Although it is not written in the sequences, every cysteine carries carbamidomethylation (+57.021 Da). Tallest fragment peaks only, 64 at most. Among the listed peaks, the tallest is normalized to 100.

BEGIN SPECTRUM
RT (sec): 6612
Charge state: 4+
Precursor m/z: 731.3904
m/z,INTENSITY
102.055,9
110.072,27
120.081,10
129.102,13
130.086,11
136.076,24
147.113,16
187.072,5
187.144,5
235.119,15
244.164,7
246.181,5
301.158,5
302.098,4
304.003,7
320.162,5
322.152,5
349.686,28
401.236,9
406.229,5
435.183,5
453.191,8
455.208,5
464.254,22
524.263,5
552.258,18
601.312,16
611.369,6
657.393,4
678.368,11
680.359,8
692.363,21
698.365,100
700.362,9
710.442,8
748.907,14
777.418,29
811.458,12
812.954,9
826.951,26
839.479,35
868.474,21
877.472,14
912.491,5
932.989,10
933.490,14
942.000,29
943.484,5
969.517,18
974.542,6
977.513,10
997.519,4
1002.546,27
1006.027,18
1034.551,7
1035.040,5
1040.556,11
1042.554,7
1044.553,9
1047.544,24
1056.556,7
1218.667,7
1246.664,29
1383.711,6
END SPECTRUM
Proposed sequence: MLRPLVEYPFHLGVTEAGTLPHSMVK
ID confidence: 99%
Other possibilities: none
Calculated monoisotopic mass: 2921.5296 Da
Mass error: +1.0 ppm
Explained intensity: 88%
Bond coverage: 20 of 25
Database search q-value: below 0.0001
From protein: 4-hydroxy-3-methylbut-2-en-1-yl diphosphate synthase (flavodoxin) (ispG, A0AAI8QHU8)
Ions assigned: 147.113 (y1), 246.181 (y2), 464.254 (y4), 601.312 (y5), 301.158 (y5++), 698.365 (y6), 349.686 (y6++), 811.458 (y7), 406.229 (y7++), 912.491 (y8), 969.517 (y9), 1040.556 (y10), 401.236 (b3), 611.369 (b5), 710.442 (b6), 839.479 (b7), 1002.546 (b8), 1246.664 (b10), 1383.711 (b11), 692.363 (b11++), 748.907 (b12++), 777.418 (b13++), 826.951 (b14++), 877.472 (b15++), 942.000 (b16++), 977.513 (b17++), 1006.027 (b18++), 1056.556 (b19++), 129.102 (y1-H2O), 130.086 (y1-NH3), 680.359 (y6-H2O), 868.474 (b15-H2O++), 932.989 (b16-H2O++), 933.490 (b16-NH3++), 997.519 (b18-NH3++), 1047.544 (b19-H2O++), 974.542 (a8), 1218.667 (a10), 235.119 (internal PH), 322.152 (internal PHS), 453.191 (internal PHSM), 455.208 (internal HSMV), 552.258 (internal PHSMV), 102.055 (imm E), 110.072 (imm H), 120.081 (imm F), 136.076 (imm Y)

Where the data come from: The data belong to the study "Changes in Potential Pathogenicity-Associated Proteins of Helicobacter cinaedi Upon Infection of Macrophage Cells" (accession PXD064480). The sample was taken from Helicobacter cinaedi CCUG 18818 = ATCC BAA-847. Sample conditions: strain: ATCC BAA-847. Peptides were generated by digestion with trypsin. The measurements were made on Q Exactive HF.